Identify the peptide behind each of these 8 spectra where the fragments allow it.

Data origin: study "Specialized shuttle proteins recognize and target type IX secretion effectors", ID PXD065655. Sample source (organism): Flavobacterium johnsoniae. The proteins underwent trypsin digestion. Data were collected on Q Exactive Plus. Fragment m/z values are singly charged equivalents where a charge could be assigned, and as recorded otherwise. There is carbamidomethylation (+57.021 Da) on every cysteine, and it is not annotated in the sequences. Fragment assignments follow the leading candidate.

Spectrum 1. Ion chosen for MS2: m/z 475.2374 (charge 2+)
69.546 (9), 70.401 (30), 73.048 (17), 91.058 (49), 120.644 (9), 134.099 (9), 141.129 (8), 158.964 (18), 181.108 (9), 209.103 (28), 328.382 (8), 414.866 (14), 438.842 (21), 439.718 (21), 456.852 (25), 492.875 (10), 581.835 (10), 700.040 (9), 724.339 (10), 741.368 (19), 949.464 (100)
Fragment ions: no assignments
Candidates, best first: no peptide assigned

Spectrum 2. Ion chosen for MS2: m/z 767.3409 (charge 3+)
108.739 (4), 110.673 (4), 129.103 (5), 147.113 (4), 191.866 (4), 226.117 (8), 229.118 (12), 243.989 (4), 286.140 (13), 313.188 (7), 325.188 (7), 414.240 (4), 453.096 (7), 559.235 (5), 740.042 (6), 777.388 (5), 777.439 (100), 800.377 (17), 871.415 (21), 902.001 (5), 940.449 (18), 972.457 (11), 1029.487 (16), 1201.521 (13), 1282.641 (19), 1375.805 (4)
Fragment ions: no assignments
Candidates, best first: unidentified

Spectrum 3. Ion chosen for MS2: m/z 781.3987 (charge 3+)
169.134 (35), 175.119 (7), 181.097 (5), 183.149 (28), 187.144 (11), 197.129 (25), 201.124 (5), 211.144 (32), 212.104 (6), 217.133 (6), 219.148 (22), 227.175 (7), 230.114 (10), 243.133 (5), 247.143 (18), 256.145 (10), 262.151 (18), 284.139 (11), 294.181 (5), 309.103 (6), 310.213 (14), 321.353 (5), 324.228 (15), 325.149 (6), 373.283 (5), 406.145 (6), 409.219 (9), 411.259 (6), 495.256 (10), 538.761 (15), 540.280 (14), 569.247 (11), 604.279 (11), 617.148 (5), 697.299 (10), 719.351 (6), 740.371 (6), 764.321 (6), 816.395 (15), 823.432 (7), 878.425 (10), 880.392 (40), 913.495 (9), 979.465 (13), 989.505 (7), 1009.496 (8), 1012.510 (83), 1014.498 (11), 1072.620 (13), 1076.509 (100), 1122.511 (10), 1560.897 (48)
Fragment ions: 294.18: y2; 604.28: y4; 880.39: y6; 979.47: y7; 1076.51: y8; 538.76: y8²⁺; 247.14: b2; 823.43: b7; 540.28: y4-CH4SO; 816.40: y6-CH4SO; 1012.51: y8-CH4SO; 219.15: a2; 310.21: internal-IPV
Candidates, best first:
1) VFAQYLTTTQIPVFEYM(+15.99)FK [probable, 90%]
Bonds covered: 7 of 18; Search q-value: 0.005; Organism: Flavobacterium johnsoniae; Residues the ladder does not order: V1-F2, A3-T7, T8-I11, F14-E15, Y16-M17, F18-K19

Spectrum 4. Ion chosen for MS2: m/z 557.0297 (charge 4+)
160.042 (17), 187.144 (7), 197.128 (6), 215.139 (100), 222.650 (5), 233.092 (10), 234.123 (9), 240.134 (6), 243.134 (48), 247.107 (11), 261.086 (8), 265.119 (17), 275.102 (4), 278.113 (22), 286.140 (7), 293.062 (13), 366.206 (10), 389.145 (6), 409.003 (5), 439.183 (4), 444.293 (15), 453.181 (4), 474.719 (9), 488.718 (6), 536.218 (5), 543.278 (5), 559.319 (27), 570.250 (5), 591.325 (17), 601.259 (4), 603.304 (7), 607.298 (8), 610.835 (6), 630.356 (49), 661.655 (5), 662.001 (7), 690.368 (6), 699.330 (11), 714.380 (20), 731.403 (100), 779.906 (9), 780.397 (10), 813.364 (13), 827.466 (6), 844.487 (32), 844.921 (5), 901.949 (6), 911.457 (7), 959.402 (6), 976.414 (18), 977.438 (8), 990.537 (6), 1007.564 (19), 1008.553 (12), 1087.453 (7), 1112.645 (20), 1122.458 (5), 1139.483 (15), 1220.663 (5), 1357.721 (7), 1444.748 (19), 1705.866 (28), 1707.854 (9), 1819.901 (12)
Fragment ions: no assignments
Candidates, best first: no reliable match

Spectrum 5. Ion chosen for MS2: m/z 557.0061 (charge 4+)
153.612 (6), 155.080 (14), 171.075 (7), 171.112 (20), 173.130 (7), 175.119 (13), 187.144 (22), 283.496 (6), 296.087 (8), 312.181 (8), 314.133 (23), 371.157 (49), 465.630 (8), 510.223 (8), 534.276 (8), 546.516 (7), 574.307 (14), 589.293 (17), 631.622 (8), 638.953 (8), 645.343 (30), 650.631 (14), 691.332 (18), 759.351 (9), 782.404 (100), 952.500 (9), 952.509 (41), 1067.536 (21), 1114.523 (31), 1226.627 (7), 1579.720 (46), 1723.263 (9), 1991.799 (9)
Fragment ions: no assignments
Candidates, best first: no reliable match

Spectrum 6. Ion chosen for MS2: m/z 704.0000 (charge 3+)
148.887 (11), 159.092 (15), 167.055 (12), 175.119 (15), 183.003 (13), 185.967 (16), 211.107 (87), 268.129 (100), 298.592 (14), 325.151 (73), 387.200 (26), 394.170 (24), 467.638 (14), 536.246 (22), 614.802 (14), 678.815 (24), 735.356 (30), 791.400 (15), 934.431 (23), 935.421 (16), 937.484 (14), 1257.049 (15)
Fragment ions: 268.13: y4²⁺; 735.36: y6; 934.43: y16²⁺
Candidates, best first:
1) ELDSKTQSEEEVSLQMEK [uncertain, 55%]
2) anything else [uncertain, 45%]

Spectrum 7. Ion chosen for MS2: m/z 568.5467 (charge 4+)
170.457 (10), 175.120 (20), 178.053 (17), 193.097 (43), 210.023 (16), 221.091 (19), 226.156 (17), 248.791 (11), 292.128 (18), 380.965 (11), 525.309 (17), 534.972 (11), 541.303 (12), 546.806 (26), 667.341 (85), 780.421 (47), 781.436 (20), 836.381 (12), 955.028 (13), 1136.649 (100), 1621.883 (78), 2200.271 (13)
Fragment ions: 175.12: y1; 667.34: y5; 780.42: y6; 1136.65: y9; 1621.88: y13; 541.30: y13³⁺; 193.10: internal-GY-CO; 221.09: internal-GY; 226.16: internal-PK; 292.13: internal-AGY
Candidates, best first:
1) AAGYATDPKYPDKLISYIER [probable, 90%]
Bonds covered: 5 of 19; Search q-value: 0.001; Organism: Flavobacterium johnsoniae; Residues the ladder does not order: A1-D7, P8-P11, D12-L14, S16-E19

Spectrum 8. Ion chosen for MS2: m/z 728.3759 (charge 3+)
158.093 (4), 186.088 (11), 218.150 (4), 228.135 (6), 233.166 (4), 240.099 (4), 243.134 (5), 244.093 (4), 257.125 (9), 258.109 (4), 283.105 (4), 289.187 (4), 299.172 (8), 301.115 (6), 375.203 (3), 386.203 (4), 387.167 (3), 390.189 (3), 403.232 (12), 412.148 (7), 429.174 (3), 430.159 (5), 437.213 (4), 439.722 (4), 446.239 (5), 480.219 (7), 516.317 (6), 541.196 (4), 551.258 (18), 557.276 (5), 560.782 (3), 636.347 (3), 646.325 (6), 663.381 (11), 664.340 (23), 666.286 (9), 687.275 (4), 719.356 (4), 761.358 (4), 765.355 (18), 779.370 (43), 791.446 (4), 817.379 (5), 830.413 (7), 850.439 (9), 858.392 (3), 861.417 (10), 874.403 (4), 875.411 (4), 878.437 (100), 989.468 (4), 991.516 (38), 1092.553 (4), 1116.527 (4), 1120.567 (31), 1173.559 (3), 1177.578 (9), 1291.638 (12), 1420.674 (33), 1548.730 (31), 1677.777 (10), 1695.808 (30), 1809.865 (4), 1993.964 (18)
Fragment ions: no assignments
Candidates, best first: unknown